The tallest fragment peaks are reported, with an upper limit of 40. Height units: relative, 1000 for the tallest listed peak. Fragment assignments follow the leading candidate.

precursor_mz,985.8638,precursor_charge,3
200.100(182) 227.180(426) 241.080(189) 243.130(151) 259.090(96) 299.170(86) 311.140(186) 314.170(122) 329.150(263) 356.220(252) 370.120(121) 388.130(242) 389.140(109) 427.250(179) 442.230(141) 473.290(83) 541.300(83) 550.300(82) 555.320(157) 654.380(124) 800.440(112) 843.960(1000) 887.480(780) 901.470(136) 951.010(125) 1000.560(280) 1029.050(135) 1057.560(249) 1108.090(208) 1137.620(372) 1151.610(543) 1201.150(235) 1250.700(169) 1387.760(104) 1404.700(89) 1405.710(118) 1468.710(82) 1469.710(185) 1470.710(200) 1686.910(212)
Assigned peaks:
int AQV: 299.170
int LEA: 314.170
b3: 356.220
b4: 427.250
int LEAQ: 442.230
y4: 473.290
int PTTHL: 550.300
b5: 555.320
b6: 654.380
y15++: 843.960
y8: 887.480
y16++: 901.470
y17++: 951.010
y9: 1000.560
y19++: 1029.050
y20++: 1057.560
y21++: 1108.090
y10: 1137.620
y22++: 1151.610
y23++: 1201.150
y11: 1250.700
y12: 1387.760
y15: 1686.910
First choice: LLEAQVSTGGVVDPTTHLHLPMSVAVQR [near certain, 99%]
Calculated monoisotopic mass: 2954.5648 Da; Intensity explained: 67%; Cleavages seen: 16 of 27; Protein match: Epiplakin 1 (Eppk1, A0A8I6AHY5); Position in protein: 1047-1074; Observed mass: 2954.570 Da

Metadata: The sample derives from Rattus norvegicus. For digestion, trypsin was used. Instrument used: Q Exactive HF-X.